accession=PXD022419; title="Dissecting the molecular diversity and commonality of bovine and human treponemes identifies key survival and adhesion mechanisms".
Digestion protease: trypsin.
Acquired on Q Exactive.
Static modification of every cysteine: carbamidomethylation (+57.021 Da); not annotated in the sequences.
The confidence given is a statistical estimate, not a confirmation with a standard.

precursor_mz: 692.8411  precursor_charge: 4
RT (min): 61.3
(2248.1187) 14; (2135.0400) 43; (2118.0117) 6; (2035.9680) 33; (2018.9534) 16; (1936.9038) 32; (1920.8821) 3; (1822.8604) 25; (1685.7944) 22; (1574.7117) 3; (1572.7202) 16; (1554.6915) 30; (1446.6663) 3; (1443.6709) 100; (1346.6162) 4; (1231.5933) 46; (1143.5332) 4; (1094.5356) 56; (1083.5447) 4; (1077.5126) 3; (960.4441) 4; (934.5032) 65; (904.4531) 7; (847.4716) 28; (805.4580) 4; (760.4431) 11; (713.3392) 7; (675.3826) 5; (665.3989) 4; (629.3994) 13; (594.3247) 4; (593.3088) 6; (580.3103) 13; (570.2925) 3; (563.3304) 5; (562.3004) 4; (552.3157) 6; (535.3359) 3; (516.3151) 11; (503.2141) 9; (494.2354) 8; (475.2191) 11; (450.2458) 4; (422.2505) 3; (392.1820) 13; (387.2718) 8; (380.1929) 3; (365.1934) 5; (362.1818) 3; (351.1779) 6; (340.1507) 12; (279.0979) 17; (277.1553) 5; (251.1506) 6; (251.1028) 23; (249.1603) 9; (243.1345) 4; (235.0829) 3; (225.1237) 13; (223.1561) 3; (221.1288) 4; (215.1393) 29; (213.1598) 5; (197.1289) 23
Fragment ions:
387.2718	y3
516.3151	y4
629.3994	y5
760.4431	y6
847.4716	y7
934.5032	y8
1094.5356	y9
1231.5933	y10
1346.6162	y11
1443.6709	y12
1572.7202	y13
1685.7944	y14
1822.8604	y15
1936.9038	y16
2035.9680	y17
2135.0400	y18
2248.1187	y19
243.1345	b2
1083.5447	b9
1077.5126	y9-NH3
713.3392	y12-H2O^2
960.4441	y16-NH3^2
2018.9534	y17-NH3
2118.0117	y18-NH3
225.1237	b2-H2O
340.1507	b3-H2O
503.2141	b4-H2O
215.1393	a2
213.1598	internal IV
223.1561	internal HL-CO
249.1603	internal YI-CO
251.1028	internal DY-CO
251.1506	internal HL
277.1553	internal YI
279.0979	internal DY
351.1779	internal VNH
362.1818	internal HLE-H2O
365.1934	internal NHL
380.1929	internal HLE
392.1820	internal LDY
450.2458	internal VVNH
494.2354	internal NHLE
ID: ELDYIVVNHLEPDHCSSMIEVLR, probability 99%
Elemental formula: C120H190N32O39S2
Bond coverage: 18 of 22
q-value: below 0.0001
Protein: FprA family A-type flavoprotein (FUT82_13570, A0A0B7GWN0)
Residues: 72-94
Measured neutral mass: 2767.335 Da
Residues whose order the peaks leave open: E1-L2, D3-Y4, V21-R23